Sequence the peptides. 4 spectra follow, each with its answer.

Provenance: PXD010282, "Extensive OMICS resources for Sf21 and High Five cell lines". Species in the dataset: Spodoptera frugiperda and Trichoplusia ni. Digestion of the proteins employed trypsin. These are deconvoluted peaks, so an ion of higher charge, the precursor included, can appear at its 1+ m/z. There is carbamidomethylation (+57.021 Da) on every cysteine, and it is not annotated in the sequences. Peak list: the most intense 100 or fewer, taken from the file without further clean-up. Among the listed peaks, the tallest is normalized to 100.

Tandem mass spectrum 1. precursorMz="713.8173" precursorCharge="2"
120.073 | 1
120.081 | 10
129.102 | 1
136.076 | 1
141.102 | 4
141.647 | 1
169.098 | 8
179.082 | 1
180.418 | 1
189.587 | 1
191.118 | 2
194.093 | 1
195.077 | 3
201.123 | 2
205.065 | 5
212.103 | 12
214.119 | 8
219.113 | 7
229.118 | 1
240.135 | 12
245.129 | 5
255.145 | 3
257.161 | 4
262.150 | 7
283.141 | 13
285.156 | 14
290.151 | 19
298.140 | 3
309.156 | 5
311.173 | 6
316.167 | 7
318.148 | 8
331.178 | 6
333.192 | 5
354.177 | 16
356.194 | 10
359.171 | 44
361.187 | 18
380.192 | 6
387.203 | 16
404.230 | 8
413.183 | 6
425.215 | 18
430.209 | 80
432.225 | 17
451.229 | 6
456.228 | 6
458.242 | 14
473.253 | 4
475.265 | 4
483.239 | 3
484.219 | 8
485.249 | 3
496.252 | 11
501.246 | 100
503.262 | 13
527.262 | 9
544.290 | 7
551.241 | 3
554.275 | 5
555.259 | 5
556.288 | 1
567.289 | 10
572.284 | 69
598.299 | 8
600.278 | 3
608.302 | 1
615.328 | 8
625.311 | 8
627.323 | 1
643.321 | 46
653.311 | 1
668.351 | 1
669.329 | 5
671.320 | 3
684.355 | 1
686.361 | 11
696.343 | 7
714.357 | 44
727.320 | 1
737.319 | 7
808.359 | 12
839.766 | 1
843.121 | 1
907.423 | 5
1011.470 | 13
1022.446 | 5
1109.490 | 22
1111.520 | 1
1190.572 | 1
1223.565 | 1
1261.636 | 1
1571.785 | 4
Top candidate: M(ox)GISDVAWSSDSR 0.99
Molecular formula: C58H91N17O23S; Calculated monoisotopic mass: 1425.6194 Da
Annotated peaks: b2 205.07; y2 262.15; a3 290.15; b3 318.15; y3-H2O 359.17; y5 551.24; y6 737.32; y7 808.36; y8 907.42; y9 1022.45; y10 1109.49

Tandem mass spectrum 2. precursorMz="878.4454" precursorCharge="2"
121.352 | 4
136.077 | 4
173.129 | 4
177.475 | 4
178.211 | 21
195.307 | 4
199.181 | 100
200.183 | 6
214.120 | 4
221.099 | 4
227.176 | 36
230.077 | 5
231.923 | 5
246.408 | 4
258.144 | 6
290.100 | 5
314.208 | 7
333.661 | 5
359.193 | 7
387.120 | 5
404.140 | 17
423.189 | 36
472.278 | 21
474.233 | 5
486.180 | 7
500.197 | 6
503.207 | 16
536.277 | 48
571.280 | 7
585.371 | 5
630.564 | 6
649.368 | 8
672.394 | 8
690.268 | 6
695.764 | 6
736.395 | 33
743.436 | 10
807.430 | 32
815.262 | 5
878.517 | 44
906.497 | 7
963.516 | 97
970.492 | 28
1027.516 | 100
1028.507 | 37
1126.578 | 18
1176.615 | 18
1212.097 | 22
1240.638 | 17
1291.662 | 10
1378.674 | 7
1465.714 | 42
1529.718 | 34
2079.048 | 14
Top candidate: LISSDNVGYASILM(ox)EK 0.99
Molecular formula: C76H126N18O27S; Calculated monoisotopic mass: 1754.8761 Da
Annotated peaks: imm. Y 136.08; a2 199.18; a2 iso1 200.18; int NV 214.12; b2 227.18; int DN 230.08; y2-H2O 258.14; int SSD 290.10; b3 314.21; y3-CH4SO 359.19; int SSDN 404.14; y3 423.19; y4-CH4SO 472.28; y4 536.28; y5 649.37; y6-CH4SO 672.39; y6 736.40; y7-CH4SO 743.44; y7 807.43; y8-CH4SO 906.50; y9-CH4SO 963.52; y8 970.49; y9 1027.52; y10 1126.58; y11 1240.64; y12-CH4SO 1291.66; y14-CH4SO 1465.71; y14 1529.72

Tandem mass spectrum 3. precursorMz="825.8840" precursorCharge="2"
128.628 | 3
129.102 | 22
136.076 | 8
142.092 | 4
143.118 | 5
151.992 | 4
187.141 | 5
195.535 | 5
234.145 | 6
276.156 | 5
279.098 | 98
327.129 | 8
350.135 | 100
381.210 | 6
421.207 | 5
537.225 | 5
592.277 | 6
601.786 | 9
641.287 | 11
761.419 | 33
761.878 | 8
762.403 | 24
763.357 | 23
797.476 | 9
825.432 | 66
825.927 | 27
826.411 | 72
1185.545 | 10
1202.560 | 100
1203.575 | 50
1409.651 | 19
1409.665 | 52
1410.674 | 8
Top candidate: YDAVPDNINSQSAEK 0.90
Molecular formula: C69H107N19O28; Calculated monoisotopic mass: 1649.7533 Da
Annotated peaks: y1-H2O 129.10; imm. Y 136.08; y2 276.16; b2 279.10; int PDN 327.13; b3 350.14; y11²⁺ 601.79; int PDNINS 641.29; y7 763.36; y11-NH3 1185.55; y11 1202.56

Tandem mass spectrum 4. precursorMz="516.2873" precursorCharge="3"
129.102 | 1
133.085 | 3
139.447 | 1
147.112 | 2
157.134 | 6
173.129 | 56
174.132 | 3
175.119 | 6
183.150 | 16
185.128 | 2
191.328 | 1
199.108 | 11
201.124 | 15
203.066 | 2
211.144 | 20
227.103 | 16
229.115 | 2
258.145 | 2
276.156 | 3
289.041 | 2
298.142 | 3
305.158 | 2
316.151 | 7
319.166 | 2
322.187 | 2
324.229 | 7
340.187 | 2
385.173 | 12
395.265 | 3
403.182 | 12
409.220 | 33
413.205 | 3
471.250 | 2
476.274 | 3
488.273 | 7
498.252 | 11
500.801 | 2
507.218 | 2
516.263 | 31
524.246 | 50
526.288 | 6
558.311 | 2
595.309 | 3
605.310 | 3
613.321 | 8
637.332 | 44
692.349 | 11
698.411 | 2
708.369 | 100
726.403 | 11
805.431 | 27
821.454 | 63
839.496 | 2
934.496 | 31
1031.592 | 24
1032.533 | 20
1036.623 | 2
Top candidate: SISDLPLIAIDSFR 0.95
Molecular formula: C70H115N17O22; Calculated monoisotopic mass: 1545.8403 Da
Annotated peaks: int IA-CO 157.13; a2 173.13; a2 iso1 174.13; y1 175.12; int LP-CO 183.15; int IA 185.13; b2 201.12; int SD 203.07; int LP 211.14; int ISD-H2O 298.14; y2-NH3 305.16; int ISD 316.15; y5²⁺ 319.17; y2 322.19; int LPL 324.23; b4-H2O 385.17; int PLIA 395.27; b4 403.18; y3 409.22; int SDLP 413.21; b5-H2O 498.25; y4-NH3 507.22; y4 524.25; b6-H2O 595.31; b6 613.32; y5 637.33; a7 698.41; y6 708.37; b7 726.40; y7 821.45; b8 839.50; y9 1031.59